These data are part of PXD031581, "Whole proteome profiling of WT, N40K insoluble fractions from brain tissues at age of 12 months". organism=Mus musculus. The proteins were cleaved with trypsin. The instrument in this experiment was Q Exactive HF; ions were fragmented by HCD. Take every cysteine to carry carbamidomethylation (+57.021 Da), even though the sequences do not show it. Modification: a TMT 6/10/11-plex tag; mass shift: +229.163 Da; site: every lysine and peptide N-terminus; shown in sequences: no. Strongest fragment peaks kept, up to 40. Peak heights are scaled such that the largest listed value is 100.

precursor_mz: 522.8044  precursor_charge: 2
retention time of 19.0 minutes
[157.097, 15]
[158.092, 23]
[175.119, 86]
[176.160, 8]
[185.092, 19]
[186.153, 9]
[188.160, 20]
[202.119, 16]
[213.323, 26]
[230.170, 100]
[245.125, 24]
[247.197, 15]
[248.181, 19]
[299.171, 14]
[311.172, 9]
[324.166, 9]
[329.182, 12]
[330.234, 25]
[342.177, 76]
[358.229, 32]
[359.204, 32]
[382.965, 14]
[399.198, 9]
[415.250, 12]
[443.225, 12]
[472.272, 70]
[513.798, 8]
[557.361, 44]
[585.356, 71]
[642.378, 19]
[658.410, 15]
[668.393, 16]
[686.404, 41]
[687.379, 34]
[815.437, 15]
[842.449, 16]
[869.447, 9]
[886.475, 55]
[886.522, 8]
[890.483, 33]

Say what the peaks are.
230.170 (tag ion); 175.119 (y1); 342.177 (y3-NH3); 585.356 (b4); 472.272 (b3); 557.361 (a4); 686.404 (b5); 687.379 (y7); 358.229 (b1); 359.204 (y3); 330.234 (a1); 245.125 (y2-NH3); 158.092 (y1-NH3); 185.092 (int(PS)); 668.393 (b5-H2O); 658.410 (a5); 157.097 (int(PS-CO)); 329.182 (int(GGLT)); 415.250 (b2); 443.225 (y4-NH3); 513.798 (parent-H2O^2+)

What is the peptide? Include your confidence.
QGGLTPSR
Certainty: confident
Alternative assignments: nothing close